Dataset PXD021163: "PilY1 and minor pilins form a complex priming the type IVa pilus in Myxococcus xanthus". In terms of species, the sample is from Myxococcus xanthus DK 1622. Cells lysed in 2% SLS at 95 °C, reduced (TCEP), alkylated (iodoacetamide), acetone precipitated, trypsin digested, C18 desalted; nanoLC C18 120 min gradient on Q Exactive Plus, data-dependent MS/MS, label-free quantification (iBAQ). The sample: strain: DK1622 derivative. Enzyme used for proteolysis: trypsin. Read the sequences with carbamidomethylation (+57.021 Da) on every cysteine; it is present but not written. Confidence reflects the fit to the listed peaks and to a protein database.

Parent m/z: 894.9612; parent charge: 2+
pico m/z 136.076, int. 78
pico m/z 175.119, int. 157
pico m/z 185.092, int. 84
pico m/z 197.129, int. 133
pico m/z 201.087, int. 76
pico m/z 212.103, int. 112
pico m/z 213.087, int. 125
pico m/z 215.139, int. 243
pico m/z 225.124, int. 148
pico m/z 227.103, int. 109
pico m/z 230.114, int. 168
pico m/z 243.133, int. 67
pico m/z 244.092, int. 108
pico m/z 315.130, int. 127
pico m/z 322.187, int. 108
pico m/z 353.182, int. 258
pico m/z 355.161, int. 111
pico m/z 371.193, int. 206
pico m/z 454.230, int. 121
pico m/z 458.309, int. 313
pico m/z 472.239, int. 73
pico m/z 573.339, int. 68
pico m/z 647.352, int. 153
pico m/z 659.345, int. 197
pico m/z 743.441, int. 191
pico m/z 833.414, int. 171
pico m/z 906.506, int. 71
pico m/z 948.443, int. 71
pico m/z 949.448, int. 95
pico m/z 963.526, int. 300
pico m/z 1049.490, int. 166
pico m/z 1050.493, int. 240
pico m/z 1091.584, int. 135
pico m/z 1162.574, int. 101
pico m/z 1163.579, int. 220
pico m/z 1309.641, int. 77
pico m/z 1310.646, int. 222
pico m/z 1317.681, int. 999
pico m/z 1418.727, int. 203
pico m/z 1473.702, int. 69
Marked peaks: 1317.68 (y12), 458.31 (y4), 963.53 (y9), 353.18 (b3-H2O), 215.14 (a2), 371.19 (b3), 1418.73 (y13), 659.35 (y12^2), 743.44 (y7), 230.11 (internal QT), 175.12 (y1), 225.12 (b2-H2O), 1091.58 (y10), 454.23 (b4-H2O), 212.10 (internal QT-H2O), 355.16 (internal PEQ), 227.10 (internal PE), 136.08 (Y immonium), 472.24 (b4), 906.51 (y8), 573.34 (y5), 243.13 (b2)
Hits:
1. EIQTPEQGYGLDGLLR, probability 99%
Modifications: none; Precursor error: +1.4 ppm; Cleavages seen: 10 of 15; Source protein: Glycogen synthase (glgA, Q1DCS0); Neutral mass: 1787.908 Da; Order not shown by the fragments: E1-I2, P5-E6, G10-L11, G13-L15
Further peaks fit a co-eluting peptide: GGEAYFLTDGEPVEFR (2+), giving 244.09 (b3), 315.13 (b4), 322.19 (y2), 647.35 (y5), 833.41 (y7), 948.44 (y8), 1049.49 (y9), 1162.57 (y10), 1309.64 (y11)